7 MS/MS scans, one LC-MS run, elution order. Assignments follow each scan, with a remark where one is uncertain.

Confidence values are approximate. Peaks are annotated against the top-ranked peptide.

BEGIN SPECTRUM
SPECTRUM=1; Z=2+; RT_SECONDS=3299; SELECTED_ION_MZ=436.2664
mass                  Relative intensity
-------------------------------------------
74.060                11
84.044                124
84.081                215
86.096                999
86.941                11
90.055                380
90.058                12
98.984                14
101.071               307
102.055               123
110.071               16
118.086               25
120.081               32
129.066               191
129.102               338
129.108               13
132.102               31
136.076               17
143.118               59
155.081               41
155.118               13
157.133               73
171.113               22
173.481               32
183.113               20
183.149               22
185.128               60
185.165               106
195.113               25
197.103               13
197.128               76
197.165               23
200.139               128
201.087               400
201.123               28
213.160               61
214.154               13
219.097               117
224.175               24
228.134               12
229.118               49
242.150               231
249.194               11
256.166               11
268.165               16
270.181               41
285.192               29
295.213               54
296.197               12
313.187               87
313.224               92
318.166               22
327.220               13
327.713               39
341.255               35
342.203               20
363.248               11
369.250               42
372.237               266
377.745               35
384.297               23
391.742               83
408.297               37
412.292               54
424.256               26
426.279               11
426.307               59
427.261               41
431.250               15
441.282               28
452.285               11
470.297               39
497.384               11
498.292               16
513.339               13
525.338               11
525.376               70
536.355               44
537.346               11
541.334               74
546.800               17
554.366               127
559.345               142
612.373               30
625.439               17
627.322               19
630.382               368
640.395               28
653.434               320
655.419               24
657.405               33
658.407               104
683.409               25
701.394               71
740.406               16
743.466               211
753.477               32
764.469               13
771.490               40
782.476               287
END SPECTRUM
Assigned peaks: {"86.096": "Imm-L/I", "201.087": "y2-H2O", "90.055": "y1", "630.382": "y6", "653.434": "b7", "101.071": "a2", "782.476": "b8", "372.237": "y7(2+)", "242.150": "b3", "84.081": "Imm-K-NH3", "743.466": "y7", "129.066": "b2", "559.345": "y5", "200.139": "int(AK)", "554.366": "b6", "84.044": "Imm-E-H2O", "102.055": "Imm-E", "219.097": "y2", "185.165": "int(LV-CO)", "313.224": "int(LAK)", "313.187": "b4", "391.742": "b8(2+)", "541.334": "y5-H2O", "157.133": "int(AL-CO)", "213.160": "int(LV)", "185.128": "int(AL)", "426.307": "int(LAKL)", "412.292": "int(AKLV)", "229.118": "int(VE)", "536.355": "b6-H2O", "427.261": "p-H2O(2+)", "470.297": "int(KLVE)", "341.255": "int(KLV)", "612.373": "y6-H2O", "285.192": "a4", "441.282": "b5", "201.123": "int(VE-CO)", "424.256": "b5-NH3", "318.166": "y3", "342.203": "int(LVE)", "625.439": "a7", "431.250": "y4", "327.220": "b7(2+)", "214.154": "a3", "764.469": "b8-H2O", "256.166": "int(ALA)"}
Shortlist:
- GALAKLVEA | good
Elemental formula: C39H70N10O12 | Mass error: +0.9 ppm | Explained intensity: 78% | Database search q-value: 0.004 | Taxon: Homo sapiens | Residues the ladder does not order: G1-A2

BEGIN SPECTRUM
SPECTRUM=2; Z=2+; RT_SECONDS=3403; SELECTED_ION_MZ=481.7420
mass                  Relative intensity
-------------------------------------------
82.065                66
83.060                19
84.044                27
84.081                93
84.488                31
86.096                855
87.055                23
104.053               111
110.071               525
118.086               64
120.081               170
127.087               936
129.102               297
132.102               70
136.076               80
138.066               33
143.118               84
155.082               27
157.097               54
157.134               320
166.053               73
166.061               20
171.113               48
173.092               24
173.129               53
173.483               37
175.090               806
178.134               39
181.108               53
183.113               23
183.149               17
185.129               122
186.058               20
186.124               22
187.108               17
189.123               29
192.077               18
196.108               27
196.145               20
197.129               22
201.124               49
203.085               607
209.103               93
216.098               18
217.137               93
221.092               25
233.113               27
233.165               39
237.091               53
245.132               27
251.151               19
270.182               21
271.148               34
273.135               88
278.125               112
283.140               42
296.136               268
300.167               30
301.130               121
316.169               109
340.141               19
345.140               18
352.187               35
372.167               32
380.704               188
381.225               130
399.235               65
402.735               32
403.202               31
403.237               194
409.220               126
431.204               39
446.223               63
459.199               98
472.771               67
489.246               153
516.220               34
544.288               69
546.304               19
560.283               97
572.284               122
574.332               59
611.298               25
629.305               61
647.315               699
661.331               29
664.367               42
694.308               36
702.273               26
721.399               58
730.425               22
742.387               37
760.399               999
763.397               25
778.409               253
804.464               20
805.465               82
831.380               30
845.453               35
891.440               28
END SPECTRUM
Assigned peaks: {"760.399": "y7", "86.096": "Imm-L/I", "175.090": "a2", "647.315": "y6", "203.085": "b2", "110.071": "Imm-H", "296.136": "int(SAH)", "380.704": "y7(2+)", "489.246": "y4", "409.220": "int(ISAH)", "301.130": "int(HY)", "278.125": "int(SAH-H2O)", "104.053": "Imm-M", "316.169": "b3", "459.199": "int(SAHY)", "560.283": "y5", "217.137": "int(MI-CO)", "209.103": "int(AH)", "273.135": "int(HY-CO)", "136.076": "Imm-Y", "132.102": "y1", "446.223": "y8(2+)", "629.305": "y6-H2O", "181.108": "int(AH-CO)", "173.129": "int(IS-CO)", "201.124": "int(IS)", "171.113": "y2-H2O", "742.387": "y7-H2O", "352.187": "y3", "372.167": "int(AHY)", "403.202": "b4", "831.380": "b8", "189.123": "y2", "891.440": "y8", "245.132": "int(MI)", "221.092": "int(YG)", "611.298": "b6", "183.113": "int(IS-H2O)"}
Shortlist:
- AMISAHYGL | firm
Elemental formula: C43H67N11O12S | Mass error: +0.3 ppm | Explained intensity: 61% | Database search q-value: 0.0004 | Taxon: Homo sapiens | Residues the ladder does not order: none
Probably mixed in: AINGKVFDV (2+), giving y1 118.086, b2 185.129, y2 233.113, y6 664.367, b7 730.425, y7 778.409, b8 845.453

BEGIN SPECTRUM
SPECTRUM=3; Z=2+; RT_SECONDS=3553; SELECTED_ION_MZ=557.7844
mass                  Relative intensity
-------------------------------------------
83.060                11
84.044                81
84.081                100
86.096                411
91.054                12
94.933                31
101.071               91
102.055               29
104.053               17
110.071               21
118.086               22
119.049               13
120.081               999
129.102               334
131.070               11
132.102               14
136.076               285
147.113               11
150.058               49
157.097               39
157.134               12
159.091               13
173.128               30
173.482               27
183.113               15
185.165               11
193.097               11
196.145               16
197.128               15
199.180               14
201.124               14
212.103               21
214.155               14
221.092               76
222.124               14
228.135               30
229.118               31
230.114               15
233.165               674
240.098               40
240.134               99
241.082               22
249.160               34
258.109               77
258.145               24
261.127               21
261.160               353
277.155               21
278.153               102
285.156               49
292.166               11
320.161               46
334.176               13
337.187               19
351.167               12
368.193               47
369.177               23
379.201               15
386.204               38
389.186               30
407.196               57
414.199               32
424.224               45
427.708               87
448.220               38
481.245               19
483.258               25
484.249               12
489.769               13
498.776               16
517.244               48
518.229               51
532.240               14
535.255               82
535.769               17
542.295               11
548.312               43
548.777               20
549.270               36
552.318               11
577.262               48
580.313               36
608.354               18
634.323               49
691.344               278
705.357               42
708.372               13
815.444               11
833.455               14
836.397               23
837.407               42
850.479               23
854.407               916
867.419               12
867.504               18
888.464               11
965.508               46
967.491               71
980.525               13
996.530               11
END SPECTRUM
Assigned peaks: {"120.081": "Imm-F", "854.407": "y7", "233.165": "a2", "86.096": "Imm-L/I", "261.160": "b2", "129.102": "int(GV-CO)", "136.076": "Imm-Y", "691.344": "y6", "278.153": "y2", "84.081": "Imm-K-NH3", "240.134": "int(EK-H2O)", "101.071": "Imm-Q", "427.708": "y7(2+)", "535.255": "y4", "84.044": "Imm-E-H2O", "258.109": "int(QE)", "221.092": "int(YG)", "967.491": "y8", "407.196": "y3", "518.229": "y4-NH3", "150.058": "y1", "634.323": "y5", "285.156": "int(GVQ)", "517.244": "y4-H2O", "368.193": "int(QEK-H2O)", "320.161": "int(YGV)", "965.508": "b8", "424.224": "b3", "837.407": "b7", "240.098": "int(QE-H2O)", "157.097": "int(GV)", "448.220": "int(YGVQ)", "386.204": "int(QEK)", "580.313": "b5", "549.270": "p-NH3(2+)", "249.160": "int(LY-CO)", "414.199": "int(GVQE)", "228.135": "int(VQ)", "389.186": "y3-H2O", "102.055": "Imm-E", "483.258": "b8(2+)", "258.145": "int(EK)", "836.397": "y7-H2O", "277.155": "int(LY)", "261.127": "y2-NH3", "548.777": "p-H2O(2+)", "481.245": "b4", "104.053": "Imm-M", "230.114": "int(QE-CO)", "708.372": "b6", "334.176": "int(LYG)", "484.249": "y8(2+)", "552.318": "a5", "193.097": "int(YG-CO)"}
Shortlist:
- FLYGVQEKM | firm
Elemental formula: C52H79N11O14S | Mass error: +1.2 ppm | Explained intensity: 88% | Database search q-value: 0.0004 | Taxon: Homo sapiens | Residues the ladder does not order: none

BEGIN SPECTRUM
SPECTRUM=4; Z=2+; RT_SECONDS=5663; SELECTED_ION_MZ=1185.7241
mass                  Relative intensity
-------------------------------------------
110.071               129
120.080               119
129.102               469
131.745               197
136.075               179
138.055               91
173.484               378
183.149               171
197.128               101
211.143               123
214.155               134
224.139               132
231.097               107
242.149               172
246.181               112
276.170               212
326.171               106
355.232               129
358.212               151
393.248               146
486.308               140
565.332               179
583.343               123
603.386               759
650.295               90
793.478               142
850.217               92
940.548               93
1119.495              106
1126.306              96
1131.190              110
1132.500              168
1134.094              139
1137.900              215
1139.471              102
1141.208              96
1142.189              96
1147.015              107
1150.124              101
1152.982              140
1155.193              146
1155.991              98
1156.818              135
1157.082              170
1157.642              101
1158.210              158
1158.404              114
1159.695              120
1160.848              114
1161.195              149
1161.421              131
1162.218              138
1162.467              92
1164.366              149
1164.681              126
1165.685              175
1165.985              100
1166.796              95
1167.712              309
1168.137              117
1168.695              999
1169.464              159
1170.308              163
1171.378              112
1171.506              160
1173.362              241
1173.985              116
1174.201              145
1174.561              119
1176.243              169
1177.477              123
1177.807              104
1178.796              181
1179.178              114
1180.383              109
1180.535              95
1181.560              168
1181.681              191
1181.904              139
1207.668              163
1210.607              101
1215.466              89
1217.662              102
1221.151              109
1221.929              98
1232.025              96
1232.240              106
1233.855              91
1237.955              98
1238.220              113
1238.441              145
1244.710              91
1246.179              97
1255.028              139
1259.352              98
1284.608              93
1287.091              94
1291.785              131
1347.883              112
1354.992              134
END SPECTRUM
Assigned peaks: -
Shortlist: no reliable match

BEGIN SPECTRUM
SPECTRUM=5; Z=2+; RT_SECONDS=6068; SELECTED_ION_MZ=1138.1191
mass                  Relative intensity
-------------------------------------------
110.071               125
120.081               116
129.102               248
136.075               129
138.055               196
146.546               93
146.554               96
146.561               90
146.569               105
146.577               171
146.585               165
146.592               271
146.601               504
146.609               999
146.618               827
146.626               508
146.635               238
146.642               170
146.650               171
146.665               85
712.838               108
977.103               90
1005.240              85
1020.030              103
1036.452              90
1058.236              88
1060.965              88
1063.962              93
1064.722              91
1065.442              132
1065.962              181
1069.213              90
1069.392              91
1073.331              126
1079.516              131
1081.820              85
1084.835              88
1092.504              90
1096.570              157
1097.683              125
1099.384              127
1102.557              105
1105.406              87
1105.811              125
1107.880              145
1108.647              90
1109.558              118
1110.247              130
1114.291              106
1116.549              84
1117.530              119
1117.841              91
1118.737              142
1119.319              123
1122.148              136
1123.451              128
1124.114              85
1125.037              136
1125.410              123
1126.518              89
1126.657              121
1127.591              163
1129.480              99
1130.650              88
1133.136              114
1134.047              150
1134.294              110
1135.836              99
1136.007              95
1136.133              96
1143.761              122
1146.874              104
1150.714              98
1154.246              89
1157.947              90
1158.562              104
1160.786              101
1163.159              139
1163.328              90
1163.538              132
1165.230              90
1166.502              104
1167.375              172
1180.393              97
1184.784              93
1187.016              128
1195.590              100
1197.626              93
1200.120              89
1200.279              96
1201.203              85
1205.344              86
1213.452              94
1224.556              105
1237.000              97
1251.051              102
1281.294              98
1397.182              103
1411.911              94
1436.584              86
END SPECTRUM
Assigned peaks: -
Shortlist: no confident match

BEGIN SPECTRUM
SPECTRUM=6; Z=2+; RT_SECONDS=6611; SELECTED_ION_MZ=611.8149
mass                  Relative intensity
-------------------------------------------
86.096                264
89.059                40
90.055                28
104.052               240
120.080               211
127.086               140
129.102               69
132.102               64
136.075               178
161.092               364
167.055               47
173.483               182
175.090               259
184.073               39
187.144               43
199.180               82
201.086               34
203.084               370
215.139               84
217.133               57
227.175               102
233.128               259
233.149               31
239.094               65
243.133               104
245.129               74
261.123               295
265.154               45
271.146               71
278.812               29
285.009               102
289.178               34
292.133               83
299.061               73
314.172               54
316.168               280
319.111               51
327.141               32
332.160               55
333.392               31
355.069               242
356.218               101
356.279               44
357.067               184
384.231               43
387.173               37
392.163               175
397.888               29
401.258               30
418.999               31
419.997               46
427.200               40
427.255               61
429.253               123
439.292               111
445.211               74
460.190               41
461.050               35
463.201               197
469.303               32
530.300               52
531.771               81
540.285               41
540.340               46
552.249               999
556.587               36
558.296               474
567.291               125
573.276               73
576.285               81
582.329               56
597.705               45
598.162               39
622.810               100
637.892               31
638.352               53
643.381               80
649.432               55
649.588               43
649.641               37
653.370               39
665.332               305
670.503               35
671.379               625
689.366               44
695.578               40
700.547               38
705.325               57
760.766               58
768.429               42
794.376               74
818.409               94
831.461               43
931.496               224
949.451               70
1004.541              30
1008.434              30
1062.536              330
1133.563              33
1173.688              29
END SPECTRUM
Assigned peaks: {"552.249": "y5", "671.379": "b6", "558.296": "b5", "203.084": "b2", "161.092": "y2", "1062.536": "b9", "665.332": "y6", "261.123": "int(PY)", "316.168": "b3", "86.096": "Imm-L/I", "175.090": "a2", "233.128": "int(PY-CO)", "104.052": "Imm-M", "931.496": "b8", "463.201": "int(PYMA)", "136.075": "Imm-Y", "392.163": "int(PYM)", "429.253": "b4", "243.133": "int(LE)", "227.175": "int(LL)", "356.218": "int(LLE)", "215.139": "int(LE-CO)", "292.133": "y3", "199.180": "int(LL-CO)", "643.381": "a6", "245.129": "int(ML)", "794.376": "y7", "530.300": "a5", "768.429": "b7", "540.285": "b5-H2O", "653.370": "b6-H2O", "1133.563": "b10", "469.303": "int(LLEI)", "401.258": "a4", "90.055": "y1"}
Shortlist:
- AMLLEIPYMAA | firm
Elemental formula: C56H91N11O15S2 | Mass error: +1.2 ppm | Explained intensity: 63% | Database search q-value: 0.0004 | Residues the ladder does not order: A1-M2

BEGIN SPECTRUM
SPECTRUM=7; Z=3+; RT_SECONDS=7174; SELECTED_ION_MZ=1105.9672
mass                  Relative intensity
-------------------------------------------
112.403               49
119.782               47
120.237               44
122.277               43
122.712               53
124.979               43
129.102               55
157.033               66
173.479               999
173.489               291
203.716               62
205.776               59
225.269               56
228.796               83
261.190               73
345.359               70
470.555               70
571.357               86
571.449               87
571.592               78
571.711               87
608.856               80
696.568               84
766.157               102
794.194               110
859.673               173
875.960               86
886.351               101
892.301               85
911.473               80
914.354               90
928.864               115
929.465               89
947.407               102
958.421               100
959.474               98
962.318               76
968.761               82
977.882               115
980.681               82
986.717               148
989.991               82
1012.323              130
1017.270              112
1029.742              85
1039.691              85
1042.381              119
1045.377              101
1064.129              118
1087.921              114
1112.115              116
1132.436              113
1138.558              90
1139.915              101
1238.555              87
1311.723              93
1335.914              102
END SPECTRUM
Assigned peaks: -
Shortlist: not identified

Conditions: The origin of the sample is Homo sapiens. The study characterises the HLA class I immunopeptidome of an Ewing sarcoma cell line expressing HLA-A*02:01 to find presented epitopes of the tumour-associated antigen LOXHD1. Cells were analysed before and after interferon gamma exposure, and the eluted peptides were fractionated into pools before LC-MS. Peptides analyzed as is, no protease digest. Peptides were fragmented with HCD and the spectra were recorded on Orbitrap Fusion.